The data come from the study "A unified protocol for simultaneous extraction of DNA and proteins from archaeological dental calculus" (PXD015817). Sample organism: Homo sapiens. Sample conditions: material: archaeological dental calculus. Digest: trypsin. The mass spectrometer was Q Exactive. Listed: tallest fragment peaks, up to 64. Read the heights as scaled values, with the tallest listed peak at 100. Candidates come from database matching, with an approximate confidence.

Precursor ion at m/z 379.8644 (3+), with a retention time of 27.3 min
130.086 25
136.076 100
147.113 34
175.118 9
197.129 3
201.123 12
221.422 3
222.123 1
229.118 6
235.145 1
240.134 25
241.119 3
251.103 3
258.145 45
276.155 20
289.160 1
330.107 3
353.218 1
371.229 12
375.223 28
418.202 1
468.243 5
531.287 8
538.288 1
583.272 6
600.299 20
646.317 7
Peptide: KQ[Deamidated]INDYVEK, fairly confident, 95%
Modified residues: deamidation on Q2; Elemental formula: C50H80N12O18; Theoretical neutral mass: 1136.5714 Da; Precursor mass error: +0.0 ppm; Bond coverage: 6 of 8; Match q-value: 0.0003; Precursor neutral mass: 1136.571 Da; Residues the ladder does not order: K1-Q2, N4-D5
Annotated peaks:
130.086 → y1-17
136.076 → imm Y
147.113 → y1
201.123 → int. VE-28
229.118 → int. VE
240.134 → b2-18
241.119 → b2-17
258.145 → b2
276.155 → y2
353.218 → b3-18
371.229 → b3
375.223 → y3
468.243 → b4-17
538.288 → y4
583.272 → b5-17
600.299 → b5